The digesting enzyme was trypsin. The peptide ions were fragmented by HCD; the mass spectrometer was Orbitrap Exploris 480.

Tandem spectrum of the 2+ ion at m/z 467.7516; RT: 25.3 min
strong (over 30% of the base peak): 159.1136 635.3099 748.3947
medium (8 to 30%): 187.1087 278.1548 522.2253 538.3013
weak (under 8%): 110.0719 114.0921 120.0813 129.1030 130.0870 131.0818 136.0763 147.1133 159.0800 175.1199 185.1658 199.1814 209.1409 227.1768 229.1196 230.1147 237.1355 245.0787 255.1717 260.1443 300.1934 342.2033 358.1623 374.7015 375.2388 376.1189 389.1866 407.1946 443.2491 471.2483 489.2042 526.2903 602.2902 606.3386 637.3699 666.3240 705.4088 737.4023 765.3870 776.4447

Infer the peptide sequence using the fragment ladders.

Precursor at m/z 467.7516 and 2+, hence neutral mass 933.489 Da.

y series, C-terminal residue first, counted from water plus a proton (19.018):
y1 147.1133: +128.0955 = K
y2 278.1548: +131.0415 = M
y3 407.1946: +129.0398 = E
y4 522.2253: +115.0307 = D
y5 635.3099: +113.0846 = L/I
y6 748.3947: +113.0848 = L/I
From the last y ion to the whole peptide (MH+): 186.10 = possibly S + V

b ions, from the N-terminus, starting at a proton (1.007):
b2 187.1087: +186.1014 = possibly S + V
b3 300.1934: +113.0847 = L/I

So far the sequence reads [186.1014]LLDEMK, with masses in place of the unread parts. Any L could be I.

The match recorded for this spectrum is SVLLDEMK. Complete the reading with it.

Gap 186.1014 -> SV (186.100)
Calculated mass 933.484 Da; observed 933.489 Da.

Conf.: 99%
Labelled peaks: 147.11 -> y1 | 278.15 -> y2 | 407.19 -> y3 | 522.23 -> y4 | 635.31 -> y5 | 748.39 -> y6 | 374.70 -> y6^2 | 187.11 -> b2 | 300.19 -> b3 | 129.10 -> y1-18 | 130.09 -> y1-17 | 260.14 -> y2-18 | 389.19 -> y3-18 | 159.11 -> a2 | 199.18 -> int LL-28 | 227.18 -> int LL | 229.12 -> int LD | 245.08 -> int DE | 342.20 -> int LLD | 358.16 -> int LDE | 376.12 -> int DEM | 471.25 -> int LLDE | 489.20 -> int LDEM
Probable co-eluting peptide: HVGLSGDVVYTVR, 3+, precursor 467.92. Ions: 175.12 -> y1 | 237.14 -> b2 | 375.24 -> y3 | 538.30 -> y4 | 637.37 -> y5 | 666.32 -> b7